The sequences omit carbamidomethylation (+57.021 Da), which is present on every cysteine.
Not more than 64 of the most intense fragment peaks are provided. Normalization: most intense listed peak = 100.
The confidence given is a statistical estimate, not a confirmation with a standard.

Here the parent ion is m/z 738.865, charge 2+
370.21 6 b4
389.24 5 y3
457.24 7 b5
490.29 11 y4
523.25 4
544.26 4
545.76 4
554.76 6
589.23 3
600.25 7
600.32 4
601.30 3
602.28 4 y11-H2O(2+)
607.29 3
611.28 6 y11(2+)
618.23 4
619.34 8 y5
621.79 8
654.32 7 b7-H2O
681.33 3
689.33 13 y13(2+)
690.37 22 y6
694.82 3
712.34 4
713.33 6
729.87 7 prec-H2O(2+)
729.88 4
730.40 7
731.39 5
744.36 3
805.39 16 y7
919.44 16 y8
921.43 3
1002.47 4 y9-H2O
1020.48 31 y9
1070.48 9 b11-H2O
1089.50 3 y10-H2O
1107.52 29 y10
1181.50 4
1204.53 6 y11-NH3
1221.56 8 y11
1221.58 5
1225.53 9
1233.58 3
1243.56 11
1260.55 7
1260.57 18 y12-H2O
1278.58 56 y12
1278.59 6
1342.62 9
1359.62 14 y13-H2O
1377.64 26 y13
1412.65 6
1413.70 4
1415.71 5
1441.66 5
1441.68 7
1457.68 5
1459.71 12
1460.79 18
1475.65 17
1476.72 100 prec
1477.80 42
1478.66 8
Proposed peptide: VVGNSTNDAETLEK (prob. 0.99)
Elemental formula: C60H101N17O26; Calculated mass: 1475.7104 Da; Cleavages seen: 11 of 13; From protein: Transcription termination factor Rho (rho, A0A3M7LFZ2); Protein positions: 143-156; Precursor neutral mass: 1475.715 Da

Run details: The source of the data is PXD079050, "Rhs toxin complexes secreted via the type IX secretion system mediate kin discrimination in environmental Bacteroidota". Organism of origin: Chryseobacterium nematophagum. Experimental condition: material: culture supernatant (secreted proteins); time: overnight culture; extract: TCA precipitation. Protein cleavage by trypsin. For these measurements the instrument was timsTOF HT.